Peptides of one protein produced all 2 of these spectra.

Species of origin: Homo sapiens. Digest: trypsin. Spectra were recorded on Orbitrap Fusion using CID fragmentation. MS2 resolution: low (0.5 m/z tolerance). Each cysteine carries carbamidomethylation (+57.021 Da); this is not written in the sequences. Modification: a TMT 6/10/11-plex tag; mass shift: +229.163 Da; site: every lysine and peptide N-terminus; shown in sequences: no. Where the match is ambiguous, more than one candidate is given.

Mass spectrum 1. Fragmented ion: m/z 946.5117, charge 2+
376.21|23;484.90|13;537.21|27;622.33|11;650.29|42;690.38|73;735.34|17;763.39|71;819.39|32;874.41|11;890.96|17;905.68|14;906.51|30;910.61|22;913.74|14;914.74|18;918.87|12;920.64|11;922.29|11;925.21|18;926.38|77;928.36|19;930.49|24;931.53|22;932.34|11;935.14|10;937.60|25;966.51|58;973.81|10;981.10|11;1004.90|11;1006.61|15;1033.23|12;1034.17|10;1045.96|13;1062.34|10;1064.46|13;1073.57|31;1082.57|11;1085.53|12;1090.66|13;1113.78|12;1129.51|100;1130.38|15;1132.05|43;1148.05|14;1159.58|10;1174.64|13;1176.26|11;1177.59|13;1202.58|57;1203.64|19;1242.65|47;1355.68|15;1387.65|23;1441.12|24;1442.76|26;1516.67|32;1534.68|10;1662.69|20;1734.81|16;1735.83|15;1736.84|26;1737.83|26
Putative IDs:
1. GYSLLYFEGQEK, 0.99
Interpreted peaks: 376.21: y1 +K, 690.38: y4 +GQE, 819.39: y5 +E, 966.51: y6 +F, 1129.51: y7 +Y, 1242.65: y8 +L, 1355.68: y9 +L, 1442.76: y10 +S, 537.21: b3 +GYS, 650.29: b4 +L, 763.39: b5 +L, 926.38: b6 +Y, 1073.57: b7 +F, 1202.58: b8 +E, 1387.65: b10 +GQ, 1516.67: b11 +E, 622.33: a4, 735.34: a5, 937.60: p-H2O^2, 1130.38: y7 isotope, 1203.64: b8 isotope

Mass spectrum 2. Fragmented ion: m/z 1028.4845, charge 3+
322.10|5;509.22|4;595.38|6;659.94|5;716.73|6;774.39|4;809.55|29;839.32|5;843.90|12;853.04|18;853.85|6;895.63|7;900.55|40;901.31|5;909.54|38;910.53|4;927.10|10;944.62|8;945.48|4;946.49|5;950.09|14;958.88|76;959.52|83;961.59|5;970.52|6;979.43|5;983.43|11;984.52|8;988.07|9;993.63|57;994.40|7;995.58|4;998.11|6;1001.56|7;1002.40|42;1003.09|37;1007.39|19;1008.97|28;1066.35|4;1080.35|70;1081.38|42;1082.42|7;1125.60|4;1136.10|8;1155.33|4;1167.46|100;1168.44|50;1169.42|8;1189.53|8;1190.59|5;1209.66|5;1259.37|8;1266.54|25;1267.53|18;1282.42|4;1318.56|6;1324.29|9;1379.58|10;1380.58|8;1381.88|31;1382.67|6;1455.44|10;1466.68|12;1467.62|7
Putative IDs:
1. FLM(ox)HTAAGDEGGGQSLVSPGSCLEDFR, 0.98
Interpreted peaks: 322.10: y2 +FR, 839.32: y6, 983.43: y8 +GS, 1080.35: y9 +P, 1167.46: y10 +S, 1266.54: y11 +V, 1379.58: y12 +L, 1466.68: y13 +S, 774.39: b4, 946.49: b6 +TA, 509.22: b7^2 +A, 1189.53: b9 +GD, 595.38: b9^2, 1318.56: b10 +E, 659.94: b10^2, 716.73: b12^2 +GG, 809.55: b14^2 +GQ, 853.04: b15^2 +S, 909.54: b16^2 +L, 958.88: b17^2 +V, 1002.40: b18^2 +S, 1259.37: b23^2, 1324.29: b24^2 +E, 1381.88: b25^2 +D, 1455.44: b26^2 +F, 843.90: b15-H2O^2, 900.55: b16-H2O^2, 950.09: b17-H2O^2, 993.63: b18-H2O^2, 984.52: y8 isotope, 1081.38: y9 isotope, 1168.44: y10 isotope, 1190.59: b9 isotope, 1267.53: y11 isotope, 1380.58: y12 isotope, 1467.62: y13 isotope

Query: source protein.
Collagen alpha-2(IV) chain (COL4A2, P08572).